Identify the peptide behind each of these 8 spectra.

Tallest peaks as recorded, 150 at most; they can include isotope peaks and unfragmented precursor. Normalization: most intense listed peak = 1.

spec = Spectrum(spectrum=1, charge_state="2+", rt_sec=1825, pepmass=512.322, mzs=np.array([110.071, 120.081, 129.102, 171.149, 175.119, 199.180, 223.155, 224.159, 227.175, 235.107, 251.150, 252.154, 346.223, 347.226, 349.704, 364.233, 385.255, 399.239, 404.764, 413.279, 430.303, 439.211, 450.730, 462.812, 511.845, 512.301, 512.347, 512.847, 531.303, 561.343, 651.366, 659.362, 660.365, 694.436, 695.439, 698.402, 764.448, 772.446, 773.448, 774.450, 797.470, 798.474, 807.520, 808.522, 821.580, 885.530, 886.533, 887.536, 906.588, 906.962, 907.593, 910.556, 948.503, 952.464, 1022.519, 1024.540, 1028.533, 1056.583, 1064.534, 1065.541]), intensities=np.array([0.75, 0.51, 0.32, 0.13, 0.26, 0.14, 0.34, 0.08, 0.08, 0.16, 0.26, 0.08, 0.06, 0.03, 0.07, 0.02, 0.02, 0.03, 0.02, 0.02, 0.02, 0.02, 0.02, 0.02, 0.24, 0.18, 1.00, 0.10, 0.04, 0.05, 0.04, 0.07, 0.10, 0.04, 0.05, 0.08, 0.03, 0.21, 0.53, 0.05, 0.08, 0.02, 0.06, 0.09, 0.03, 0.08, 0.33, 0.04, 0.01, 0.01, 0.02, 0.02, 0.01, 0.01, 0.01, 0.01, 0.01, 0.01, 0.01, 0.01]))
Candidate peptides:
* LLVHMGLLK 99%
Chemical formula: C48H86N12O10S | Monoisotopic mass: 1022.6311 Da | Share of listed intensity explained: 25%
Peak annotations:
mz,ion
110.071,immonium H
129.102,y1-H2O
199.180,a2
227.175,b2
349.704,y6²⁺
399.239,y7²⁺
413.279,y4-NH3
430.303,y4
439.211,internal-HMGL
561.343,y5
651.366,b6
698.402,y6
764.448,b7
797.470,y7
798.474,y7 13C
910.556,y8

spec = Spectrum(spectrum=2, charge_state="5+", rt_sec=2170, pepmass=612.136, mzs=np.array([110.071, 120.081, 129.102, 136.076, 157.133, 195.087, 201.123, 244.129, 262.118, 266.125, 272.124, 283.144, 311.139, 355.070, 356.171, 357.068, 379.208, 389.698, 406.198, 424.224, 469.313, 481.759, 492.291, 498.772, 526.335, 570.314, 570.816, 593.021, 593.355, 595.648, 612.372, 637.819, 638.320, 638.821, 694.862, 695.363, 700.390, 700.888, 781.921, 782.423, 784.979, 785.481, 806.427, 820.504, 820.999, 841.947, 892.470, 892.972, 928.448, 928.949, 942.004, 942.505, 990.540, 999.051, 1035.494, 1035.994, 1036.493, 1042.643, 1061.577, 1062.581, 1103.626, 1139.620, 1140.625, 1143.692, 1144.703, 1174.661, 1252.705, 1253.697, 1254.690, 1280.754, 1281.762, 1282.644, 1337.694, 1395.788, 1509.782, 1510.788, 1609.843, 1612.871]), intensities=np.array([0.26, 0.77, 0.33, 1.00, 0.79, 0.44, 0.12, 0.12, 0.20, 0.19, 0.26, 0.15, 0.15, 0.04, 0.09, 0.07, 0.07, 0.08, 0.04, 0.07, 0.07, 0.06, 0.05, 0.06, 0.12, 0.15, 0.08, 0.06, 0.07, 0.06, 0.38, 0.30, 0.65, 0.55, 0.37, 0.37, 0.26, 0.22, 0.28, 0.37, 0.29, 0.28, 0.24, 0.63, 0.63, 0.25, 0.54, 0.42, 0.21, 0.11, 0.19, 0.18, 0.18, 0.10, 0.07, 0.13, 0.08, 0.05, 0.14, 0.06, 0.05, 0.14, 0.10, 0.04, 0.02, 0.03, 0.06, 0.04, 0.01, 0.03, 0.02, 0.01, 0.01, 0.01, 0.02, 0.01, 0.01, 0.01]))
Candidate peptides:
* ALAFHPVEPVLVTASEDHTLKLWNLQK 90%
Chemical formula: C142H222N36O39 | Monoisotopic mass: 3055.6495 Da | Share of listed intensity explained: 30%
Peak annotations:
mz,ion
110.071,immonium H
120.081,immonium F
129.102,y1-H2O
157.133,a2
356.171,internal-AFH
424.224,b8-H2O²⁺
481.759,b9²⁺
806.427,y13²⁺
841.947,y14²⁺
892.470,y15²⁺
892.972,y15²⁺ 13C
942.004,y16²⁺
942.505,y16²⁺ 13C
1042.643,y8
1061.577,b10
1062.581,b10 13C
1143.692,y9
1144.703,y9 13C
1174.661,b11
1280.754,y10
1281.762,y10 13C

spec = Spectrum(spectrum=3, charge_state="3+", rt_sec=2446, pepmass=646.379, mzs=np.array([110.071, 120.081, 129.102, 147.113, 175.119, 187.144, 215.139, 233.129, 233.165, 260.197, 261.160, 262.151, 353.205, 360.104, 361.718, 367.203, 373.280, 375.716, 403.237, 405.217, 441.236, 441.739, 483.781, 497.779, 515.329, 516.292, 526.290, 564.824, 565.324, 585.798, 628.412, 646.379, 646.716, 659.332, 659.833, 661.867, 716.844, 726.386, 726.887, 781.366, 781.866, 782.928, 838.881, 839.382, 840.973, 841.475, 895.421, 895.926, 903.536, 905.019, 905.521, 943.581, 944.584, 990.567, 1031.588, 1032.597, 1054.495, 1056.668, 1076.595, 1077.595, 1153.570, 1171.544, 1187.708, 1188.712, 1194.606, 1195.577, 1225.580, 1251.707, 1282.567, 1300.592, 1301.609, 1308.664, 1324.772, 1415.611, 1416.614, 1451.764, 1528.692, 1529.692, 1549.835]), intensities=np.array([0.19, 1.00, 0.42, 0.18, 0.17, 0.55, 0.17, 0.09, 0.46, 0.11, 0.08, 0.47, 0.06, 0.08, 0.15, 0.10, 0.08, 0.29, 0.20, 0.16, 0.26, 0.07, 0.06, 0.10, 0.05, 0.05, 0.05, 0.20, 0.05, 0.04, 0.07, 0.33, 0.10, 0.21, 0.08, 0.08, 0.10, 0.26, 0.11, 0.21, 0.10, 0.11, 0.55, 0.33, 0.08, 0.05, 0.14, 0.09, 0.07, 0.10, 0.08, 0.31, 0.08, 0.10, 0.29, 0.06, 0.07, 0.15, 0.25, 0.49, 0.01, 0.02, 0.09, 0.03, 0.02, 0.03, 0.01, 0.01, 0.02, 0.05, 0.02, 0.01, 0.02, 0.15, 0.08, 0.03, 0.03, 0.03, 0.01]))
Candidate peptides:
* KKDGALHMIGSLAEILLK 99%
Chemical formula: C87H153N23O24S | Monoisotopic mass: 1936.1180 Da | Share of listed intensity explained: 38%
Peak annotations:
mz,ion
110.071,immonium H
129.102,b2²⁺
147.113,y1
187.144,y3²⁺
260.197,y2
367.203,b7-NH3²⁺
373.280,y3
375.716,b7²⁺
441.236,b8²⁺
441.739,b8²⁺ 13C
497.779,b9²⁺
526.290,b10²⁺
646.379,precursor³⁺
646.716,precursor³⁺ 13C
661.867,b13²⁺
726.386,b14²⁺
726.887,b14²⁺ 13C
782.928,b15²⁺
840.973,y16²⁺
841.475,y16²⁺ 13C
905.019,y17²⁺
905.521,y17²⁺ 13C
943.581,y9
944.584,y9 13C
1056.668,y10
1187.708,y11
1188.712,y11 13C
1324.772,y12
1451.764,b14

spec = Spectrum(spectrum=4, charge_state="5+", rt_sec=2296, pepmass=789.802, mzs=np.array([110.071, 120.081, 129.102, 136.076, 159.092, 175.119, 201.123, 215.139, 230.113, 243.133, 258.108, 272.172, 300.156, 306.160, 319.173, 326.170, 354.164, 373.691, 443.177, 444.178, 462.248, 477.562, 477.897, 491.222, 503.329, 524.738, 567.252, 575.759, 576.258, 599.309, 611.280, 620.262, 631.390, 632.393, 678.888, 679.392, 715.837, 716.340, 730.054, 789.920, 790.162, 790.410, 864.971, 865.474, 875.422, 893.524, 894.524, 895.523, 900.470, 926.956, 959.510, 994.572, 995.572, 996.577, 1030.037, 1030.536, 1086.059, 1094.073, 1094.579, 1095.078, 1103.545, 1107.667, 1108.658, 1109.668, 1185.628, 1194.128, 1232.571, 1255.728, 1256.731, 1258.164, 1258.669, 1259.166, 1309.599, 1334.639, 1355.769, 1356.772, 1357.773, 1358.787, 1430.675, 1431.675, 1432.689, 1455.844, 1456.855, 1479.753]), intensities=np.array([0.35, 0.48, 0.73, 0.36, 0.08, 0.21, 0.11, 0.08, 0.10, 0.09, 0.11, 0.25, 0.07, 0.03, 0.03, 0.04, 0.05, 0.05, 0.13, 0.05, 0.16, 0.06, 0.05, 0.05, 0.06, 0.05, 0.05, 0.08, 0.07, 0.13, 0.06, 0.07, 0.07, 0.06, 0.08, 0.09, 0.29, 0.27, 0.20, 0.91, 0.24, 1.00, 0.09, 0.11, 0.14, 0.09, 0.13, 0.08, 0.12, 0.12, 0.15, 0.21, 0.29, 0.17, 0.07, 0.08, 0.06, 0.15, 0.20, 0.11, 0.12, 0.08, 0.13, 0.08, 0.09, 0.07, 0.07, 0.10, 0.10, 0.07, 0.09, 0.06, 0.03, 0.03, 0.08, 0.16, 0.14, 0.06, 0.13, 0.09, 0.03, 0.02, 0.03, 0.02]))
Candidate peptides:
* KLADIIHHWNANRLDLFEISQPTEDLEFHGVMR 90%
Chemical formula: C177H270N50O51S | Monoisotopic mass: 3943.9792 Da | Share of listed intensity explained: 31%
Peak annotations:
mz,ion
110.071,immonium H
120.081,immonium F
159.092,immonium W
175.119,y1
300.156,y5²⁺
306.160,y2
373.691,y6²⁺
443.177,internal-PTED
444.178,internal-PTED 13C
462.248,y4
477.562,y12³⁺
477.897,y12³⁺ 13C
599.309,y5
715.837,y12²⁺
716.340,y12²⁺ 13C
875.422,y7
1094.073,b18²⁺
1094.579,b18²⁺ 13C
1095.078,b18²⁺ 13C2
1185.628,b20-NH3²⁺
1194.128,b20²⁺
1232.571,y10
1258.164,b21²⁺
1258.669,b21²⁺ 13C
1259.166,b21²⁺ 13C2
1430.675,y12
1431.675,y12 13C
1432.689,y12 13C2

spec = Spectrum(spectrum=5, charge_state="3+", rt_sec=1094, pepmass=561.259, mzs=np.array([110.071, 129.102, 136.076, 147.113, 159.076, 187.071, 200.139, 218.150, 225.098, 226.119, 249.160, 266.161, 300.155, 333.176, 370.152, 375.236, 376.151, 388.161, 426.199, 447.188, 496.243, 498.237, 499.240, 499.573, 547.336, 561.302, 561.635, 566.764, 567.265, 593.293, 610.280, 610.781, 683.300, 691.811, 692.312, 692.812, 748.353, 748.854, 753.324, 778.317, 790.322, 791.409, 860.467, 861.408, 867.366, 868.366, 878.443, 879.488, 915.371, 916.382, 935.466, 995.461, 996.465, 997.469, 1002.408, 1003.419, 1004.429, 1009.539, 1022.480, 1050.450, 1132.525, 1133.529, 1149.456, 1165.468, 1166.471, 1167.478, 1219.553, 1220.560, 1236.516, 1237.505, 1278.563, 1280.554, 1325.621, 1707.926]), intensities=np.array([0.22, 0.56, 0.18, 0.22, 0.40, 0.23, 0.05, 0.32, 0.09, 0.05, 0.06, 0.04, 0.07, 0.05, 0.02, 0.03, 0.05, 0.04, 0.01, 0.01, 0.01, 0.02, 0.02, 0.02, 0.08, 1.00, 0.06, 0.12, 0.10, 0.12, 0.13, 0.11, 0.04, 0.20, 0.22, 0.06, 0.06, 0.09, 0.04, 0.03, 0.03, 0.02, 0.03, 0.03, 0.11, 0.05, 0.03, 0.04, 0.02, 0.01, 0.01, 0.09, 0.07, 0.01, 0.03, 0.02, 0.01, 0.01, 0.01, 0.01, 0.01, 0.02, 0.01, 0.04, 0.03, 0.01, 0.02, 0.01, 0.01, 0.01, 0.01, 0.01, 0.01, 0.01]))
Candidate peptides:
* DAIYSHKNC(cam)PYDAK 99%
Chemical formula: C73H108N20O24S | Monoisotopic mass: 1680.7566 Da | Share of listed intensity explained: 71%
Peak annotations:
mz,ion
110.071,immonium H
129.102,y1-H2O
136.076,immonium Y
147.113,y1
159.076,a2
187.071,b2
200.139,y2-H2O
218.150,y2
225.098,internal-SH
266.161,internal-HK
300.155,b3
333.176,y3
370.152,internal-YSH-H2O
376.151,internal-PYD
388.161,internal-YSH
447.188,internal-PYDA
496.243,y4
498.237,y8²⁺
499.240,y12³⁺
499.573,y12³⁺ 13C
566.764,y9²⁺
567.265,y9²⁺ 13C
593.293,y5
610.280,y10²⁺
610.781,y10²⁺ 13C
683.300,y11-NH3²⁺
691.811,y11²⁺
692.312,y11²⁺ 13C
692.812,y11²⁺ 13C2
748.353,y12²⁺
748.854,y12²⁺ 13C
753.324,y6
867.366,y7
868.366,y7 13C
995.461,y8
996.465,y8 13C
997.469,y8 13C2
1132.525,y9
1133.529,y9 13C
1219.553,y10
1220.560,y10 13C

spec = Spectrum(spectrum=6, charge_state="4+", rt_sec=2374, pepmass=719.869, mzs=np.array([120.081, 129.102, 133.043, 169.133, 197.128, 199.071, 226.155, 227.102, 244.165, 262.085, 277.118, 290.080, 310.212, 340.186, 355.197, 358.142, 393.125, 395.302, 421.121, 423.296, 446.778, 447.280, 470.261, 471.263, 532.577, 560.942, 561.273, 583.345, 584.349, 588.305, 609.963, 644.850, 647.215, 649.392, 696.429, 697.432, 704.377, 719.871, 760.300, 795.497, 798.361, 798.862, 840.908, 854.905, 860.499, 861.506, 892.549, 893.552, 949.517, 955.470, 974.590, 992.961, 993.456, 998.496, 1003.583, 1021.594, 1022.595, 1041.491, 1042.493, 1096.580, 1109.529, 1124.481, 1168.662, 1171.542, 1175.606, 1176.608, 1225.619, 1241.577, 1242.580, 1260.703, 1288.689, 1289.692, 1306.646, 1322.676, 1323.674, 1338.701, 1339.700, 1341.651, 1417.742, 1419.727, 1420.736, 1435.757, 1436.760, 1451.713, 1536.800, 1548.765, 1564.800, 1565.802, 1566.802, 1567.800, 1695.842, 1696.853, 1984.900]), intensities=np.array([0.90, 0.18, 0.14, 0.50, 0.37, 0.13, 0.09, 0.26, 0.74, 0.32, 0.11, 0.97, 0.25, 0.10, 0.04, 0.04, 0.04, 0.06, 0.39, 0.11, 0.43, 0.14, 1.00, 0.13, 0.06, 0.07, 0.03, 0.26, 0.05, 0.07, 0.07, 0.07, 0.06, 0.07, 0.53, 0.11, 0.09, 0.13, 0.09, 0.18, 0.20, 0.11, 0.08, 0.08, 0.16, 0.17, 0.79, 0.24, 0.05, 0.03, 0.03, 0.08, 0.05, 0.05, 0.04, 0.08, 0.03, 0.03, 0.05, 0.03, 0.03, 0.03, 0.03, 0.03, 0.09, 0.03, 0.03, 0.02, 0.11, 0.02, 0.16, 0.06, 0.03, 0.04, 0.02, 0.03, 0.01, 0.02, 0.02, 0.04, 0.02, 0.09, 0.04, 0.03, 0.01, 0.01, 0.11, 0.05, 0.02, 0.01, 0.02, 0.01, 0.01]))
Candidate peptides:
* C(cam)EMPELVQHKLDDIFEPVLIPEPK 99%
Chemical formula: C130H206N30O39S2 | Monoisotopic mass: 2875.4500 Da | Share of listed intensity explained: 81%
Peak annotations:
mz,ion
120.081,immonium F
129.102,y1-H2O
133.043,a1
169.133,internal-PV-CO
197.128,internal-PV
226.155,y2-H2O
227.102,internal-PE
244.165,y2
262.085,a2
277.118,internal-FE
290.080,b2
310.212,internal-PVL
340.186,internal-PEL
355.197,y3-H2O
358.142,internal-EMP
393.125,a3
421.121,b3
423.296,internal-PVLI
446.778,y8²⁺
447.280,y8²⁺ 13C
470.261,y4
471.263,y4 13C
532.577,b13³⁺
583.345,y5
584.349,y5 13C
647.215,b5
649.392,internal-PVLIPE
696.429,y6
697.432,y6 13C
719.871,precursor⁴⁺
760.300,b6
795.497,y7
798.361,b13²⁺
798.862,b13²⁺ 13C
854.905,b14²⁺
892.549,y8
893.552,y8 13C
992.961,b16²⁺
993.456,b16²⁺ 13C
1003.583,y9-H2O
1021.594,y9
1022.595,y9 13C
1041.491,b17²⁺
1124.481,b9
1168.662,y10
1984.900,b16

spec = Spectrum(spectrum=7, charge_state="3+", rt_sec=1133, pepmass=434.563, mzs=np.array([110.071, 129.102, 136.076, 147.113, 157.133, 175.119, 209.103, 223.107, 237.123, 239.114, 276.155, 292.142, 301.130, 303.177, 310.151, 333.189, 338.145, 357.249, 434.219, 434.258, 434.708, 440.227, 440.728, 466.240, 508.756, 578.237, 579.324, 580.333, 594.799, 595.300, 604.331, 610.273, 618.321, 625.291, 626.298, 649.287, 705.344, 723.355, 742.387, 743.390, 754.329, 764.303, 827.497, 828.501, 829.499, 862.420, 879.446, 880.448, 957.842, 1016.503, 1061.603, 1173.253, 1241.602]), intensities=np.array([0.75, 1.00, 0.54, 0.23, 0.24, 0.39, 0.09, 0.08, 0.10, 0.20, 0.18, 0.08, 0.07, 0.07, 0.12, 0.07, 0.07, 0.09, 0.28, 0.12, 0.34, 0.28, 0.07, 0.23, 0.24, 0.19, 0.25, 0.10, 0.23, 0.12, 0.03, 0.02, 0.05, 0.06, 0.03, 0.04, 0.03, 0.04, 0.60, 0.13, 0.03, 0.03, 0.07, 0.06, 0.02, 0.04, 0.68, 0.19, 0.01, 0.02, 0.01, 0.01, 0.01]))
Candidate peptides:
* LATHHYLYQR 99%
Chemical formula: C60H88N18O15 | Monoisotopic mass: 1300.6677 Da | Share of listed intensity explained: 63%
Peak annotations:
mz,ion
110.071,immonium H
136.076,immonium Y
157.133,a2
175.119,y1
239.114,internal-TH
292.142,internal-ATH-H2O
301.130,internal-HY
303.177,y2
310.151,internal-ATH
440.227,y6²⁺
440.728,y6²⁺ 13C
466.240,y3
508.756,y7²⁺
579.324,y4
580.333,y4 13C
594.799,y9²⁺
595.300,y9²⁺ 13C
705.344,b6-H2O
723.355,b6
742.387,y5
743.390,y5 13C
862.420,y6-NH3
879.446,y6
880.448,y6 13C
1016.503,y7

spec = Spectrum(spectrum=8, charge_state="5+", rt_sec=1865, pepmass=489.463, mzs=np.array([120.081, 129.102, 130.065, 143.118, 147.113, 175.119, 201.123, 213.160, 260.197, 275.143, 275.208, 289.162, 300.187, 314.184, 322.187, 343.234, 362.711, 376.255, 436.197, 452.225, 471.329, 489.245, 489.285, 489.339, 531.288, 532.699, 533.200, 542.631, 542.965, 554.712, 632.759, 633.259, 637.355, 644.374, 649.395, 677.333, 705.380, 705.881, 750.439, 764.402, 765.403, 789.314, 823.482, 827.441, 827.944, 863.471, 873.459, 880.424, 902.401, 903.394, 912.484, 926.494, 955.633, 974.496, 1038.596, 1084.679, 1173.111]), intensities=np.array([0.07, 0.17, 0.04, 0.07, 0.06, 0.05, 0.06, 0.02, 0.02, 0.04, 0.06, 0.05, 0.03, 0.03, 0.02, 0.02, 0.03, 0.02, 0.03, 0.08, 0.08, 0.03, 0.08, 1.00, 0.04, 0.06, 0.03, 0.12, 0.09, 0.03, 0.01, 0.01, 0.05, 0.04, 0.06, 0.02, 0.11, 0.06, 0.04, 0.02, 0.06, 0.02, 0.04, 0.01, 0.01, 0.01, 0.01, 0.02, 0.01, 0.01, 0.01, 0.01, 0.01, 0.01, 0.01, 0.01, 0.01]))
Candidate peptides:
* AVERLEVEKAFHPFIAGPYNR 90%
Chemical formula: C113H171N31O30 | Monoisotopic mass: 2442.2808 Da | Share of listed intensity explained: 19%
Peak annotations:
mz,ion
120.081,immonium F
143.118,a2
175.119,y1
275.143,y4²⁺
289.162,y2
452.225,y3
677.333,y6
705.380,b12²⁺
705.881,b12²⁺ 13C
827.441,b14²⁺
827.944,b14²⁺ 13C
873.459,y15²⁺
926.494,b8

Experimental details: Source organism: Homo sapiens. Digestion: trypsin. Peptide fragmentation: HCD.